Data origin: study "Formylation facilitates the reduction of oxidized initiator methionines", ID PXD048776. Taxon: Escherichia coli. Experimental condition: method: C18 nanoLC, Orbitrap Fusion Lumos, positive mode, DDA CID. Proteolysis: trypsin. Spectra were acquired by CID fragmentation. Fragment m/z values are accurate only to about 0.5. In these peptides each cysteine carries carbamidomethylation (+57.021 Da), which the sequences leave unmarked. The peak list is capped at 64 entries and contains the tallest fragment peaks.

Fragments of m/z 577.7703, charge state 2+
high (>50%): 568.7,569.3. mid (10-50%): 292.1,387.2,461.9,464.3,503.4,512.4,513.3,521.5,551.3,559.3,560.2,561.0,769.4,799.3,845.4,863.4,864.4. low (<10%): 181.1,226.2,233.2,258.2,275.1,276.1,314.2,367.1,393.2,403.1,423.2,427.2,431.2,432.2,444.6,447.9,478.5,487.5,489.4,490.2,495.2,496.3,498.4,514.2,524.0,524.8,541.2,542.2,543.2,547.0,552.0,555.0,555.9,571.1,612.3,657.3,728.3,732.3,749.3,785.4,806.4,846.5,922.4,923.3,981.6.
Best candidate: YQGGHNAGHTL
Confidence: 99%
Mods: none; Formula: C49H71N17O16; Monoisotopic mass: 1153.5265 Da; Mass error: -0.4 ppm; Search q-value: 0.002; Species: Escherichia coli; Precursor neutral mass: 1153.526 Da; Residues the ladder does not order: Y1-Q2
Explained peaks: 233.2 (y2+); 275.1 (b2-NH3+); 292.1 (b2+); 427.2 (y4+); 461.9 (b9++); 498.4 (y5+); 512.4 (b10++); 543.2 (b5+); 568.7 (prec-H2O++); 612.3 (y6+); 657.3 (b6+); 728.3 (b7+); 732.3 (y7-NH3+); 749.3 (y7+); 785.4 (b8+); 806.4 (y8+); 845.4 (y9-H2O+); 863.4 (y9+); 864.4 (y9+ 13C); 922.4 (b9+); 923.3 (b9+ 13C)